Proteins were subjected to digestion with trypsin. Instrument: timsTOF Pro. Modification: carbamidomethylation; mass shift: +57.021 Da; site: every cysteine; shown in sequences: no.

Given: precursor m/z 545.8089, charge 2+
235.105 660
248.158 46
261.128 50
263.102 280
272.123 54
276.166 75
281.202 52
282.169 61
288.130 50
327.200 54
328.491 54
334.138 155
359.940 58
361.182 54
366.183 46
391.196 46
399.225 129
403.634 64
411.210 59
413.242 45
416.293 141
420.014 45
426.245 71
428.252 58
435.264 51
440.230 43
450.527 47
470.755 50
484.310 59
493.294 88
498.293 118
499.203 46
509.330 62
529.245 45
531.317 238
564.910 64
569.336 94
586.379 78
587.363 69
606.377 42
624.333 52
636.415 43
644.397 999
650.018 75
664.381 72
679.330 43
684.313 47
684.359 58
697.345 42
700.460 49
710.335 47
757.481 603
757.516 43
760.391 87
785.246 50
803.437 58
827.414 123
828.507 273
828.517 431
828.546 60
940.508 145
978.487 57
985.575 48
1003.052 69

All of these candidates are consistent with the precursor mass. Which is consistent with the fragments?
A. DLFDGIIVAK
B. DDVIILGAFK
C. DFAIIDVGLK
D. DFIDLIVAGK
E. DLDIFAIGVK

The answer is C. b and y ions matched to peaks: 0 for A, 0 for B, 6 for C, 2 for D and 1 for E.

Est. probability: 0.99
Labelled peaks: 644.40: y6, 235.11: a2, 757.48: y7, 828.52: y8, 263.10: b2, 531.32: y5, 334.14: b3, 272.12: int. DVG, 413.24: int. AIID